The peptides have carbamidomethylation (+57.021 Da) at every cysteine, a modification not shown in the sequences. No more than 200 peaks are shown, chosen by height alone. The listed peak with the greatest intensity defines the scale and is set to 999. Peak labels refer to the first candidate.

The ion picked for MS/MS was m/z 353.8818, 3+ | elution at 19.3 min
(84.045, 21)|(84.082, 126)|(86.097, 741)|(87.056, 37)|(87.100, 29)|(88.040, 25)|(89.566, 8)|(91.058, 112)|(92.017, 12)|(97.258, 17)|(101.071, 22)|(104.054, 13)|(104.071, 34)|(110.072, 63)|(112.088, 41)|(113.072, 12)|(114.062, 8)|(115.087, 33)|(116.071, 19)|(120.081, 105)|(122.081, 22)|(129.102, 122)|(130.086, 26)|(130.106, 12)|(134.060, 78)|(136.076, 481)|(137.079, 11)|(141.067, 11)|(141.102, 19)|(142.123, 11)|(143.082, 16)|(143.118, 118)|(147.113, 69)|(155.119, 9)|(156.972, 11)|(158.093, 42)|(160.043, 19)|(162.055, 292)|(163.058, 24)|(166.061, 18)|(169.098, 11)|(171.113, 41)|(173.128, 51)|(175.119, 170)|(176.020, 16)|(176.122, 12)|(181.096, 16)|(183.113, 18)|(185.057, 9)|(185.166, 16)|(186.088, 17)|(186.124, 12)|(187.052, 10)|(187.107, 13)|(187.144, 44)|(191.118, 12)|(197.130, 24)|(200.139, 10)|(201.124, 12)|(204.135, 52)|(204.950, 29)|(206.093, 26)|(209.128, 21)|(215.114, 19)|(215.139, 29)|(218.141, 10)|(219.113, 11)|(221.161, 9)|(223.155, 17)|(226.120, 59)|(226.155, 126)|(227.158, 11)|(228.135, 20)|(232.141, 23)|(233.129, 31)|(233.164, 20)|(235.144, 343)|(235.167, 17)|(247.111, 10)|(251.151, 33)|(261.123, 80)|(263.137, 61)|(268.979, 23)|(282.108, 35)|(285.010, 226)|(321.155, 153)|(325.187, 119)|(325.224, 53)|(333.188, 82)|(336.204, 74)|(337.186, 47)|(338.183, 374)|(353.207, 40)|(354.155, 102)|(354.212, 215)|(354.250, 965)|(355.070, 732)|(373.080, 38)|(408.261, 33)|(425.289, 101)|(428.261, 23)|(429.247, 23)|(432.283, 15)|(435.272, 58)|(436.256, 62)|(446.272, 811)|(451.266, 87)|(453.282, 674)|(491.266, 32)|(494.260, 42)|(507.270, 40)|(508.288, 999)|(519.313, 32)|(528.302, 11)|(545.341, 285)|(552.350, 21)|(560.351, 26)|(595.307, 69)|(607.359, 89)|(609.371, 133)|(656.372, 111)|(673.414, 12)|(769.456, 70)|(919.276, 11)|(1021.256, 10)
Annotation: 175.119: y1+ +R | 338.183: y2+ +Y | 451.266: y3+ +I | 508.288: y4+ +G | 607.359: y5+ +V | 226.155: b2+ +KP | 453.282: b4+ +QV | 552.350: b5+ +V | 609.371: b6+ +G | 158.093: y1-NH3+ | 321.155: y2-NH3+ | 491.266: y4-NH3+ | 209.128: b2-NH3+ | 336.204: b3-H2O+ | 337.186: b3-NH3+ | 169.098: b3-NH3++ | 435.272: b4-H2O+ | 436.256: b4-NH3+ | 218.141: b4-H2O++ | 425.289: a4+ | 143.118: GI-CO internal | 171.113: GI internal | 200.139: QV-CO internal | 226.120: PQ internal | 228.135: QV internal | 325.187: PQV internal | 84.045: immonium Q-NH3 | 84.082: immonium K-NH3 | 86.097: immonium L/I | 101.071: immonium Q | 112.088: immonium R-NH3 | 136.076: immonium Y | 87.100: immonium L/I isotope | 137.079: immonium Y isotope | 176.122: y1+ isotope | 227.158: b2+ isotope
Plausible peptides:
#1 KPQVVGIYR: 99%
Modifications: none; Elemental formula: C49H82N14O12; Monoisotopic mass: 1058.6237 Da; Precursor mass error: -0.1 ppm; Backbone bonds with an ion: 6 of 8; Order not fixed by the main ion series: K1-P2, Q3-V4

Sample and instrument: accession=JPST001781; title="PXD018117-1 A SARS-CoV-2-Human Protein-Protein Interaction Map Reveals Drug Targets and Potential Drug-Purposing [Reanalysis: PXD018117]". The digesting enzyme was trypsin. The mass spectrometer used for acquisition was Q Exactive Plus.